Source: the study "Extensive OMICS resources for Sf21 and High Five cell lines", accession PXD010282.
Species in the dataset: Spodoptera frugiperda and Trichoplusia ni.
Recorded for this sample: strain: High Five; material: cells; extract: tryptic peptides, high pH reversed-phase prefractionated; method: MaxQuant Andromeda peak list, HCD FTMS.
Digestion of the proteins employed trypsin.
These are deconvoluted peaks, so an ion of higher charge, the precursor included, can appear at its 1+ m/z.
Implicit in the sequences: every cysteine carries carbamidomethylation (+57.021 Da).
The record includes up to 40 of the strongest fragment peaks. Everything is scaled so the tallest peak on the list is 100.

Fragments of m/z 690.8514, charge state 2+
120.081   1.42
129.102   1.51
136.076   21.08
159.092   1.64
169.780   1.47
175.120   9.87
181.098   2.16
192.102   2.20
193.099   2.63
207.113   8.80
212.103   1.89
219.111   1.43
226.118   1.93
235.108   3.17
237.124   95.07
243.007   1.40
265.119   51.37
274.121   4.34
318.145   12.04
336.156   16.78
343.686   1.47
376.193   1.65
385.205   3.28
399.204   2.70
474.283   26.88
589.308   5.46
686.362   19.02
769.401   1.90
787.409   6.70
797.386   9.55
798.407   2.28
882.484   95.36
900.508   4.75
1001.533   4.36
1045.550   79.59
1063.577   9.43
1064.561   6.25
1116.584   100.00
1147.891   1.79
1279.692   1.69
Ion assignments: no ion series assigned
Best candidate: unknown
Observed mass: 1379.688 Da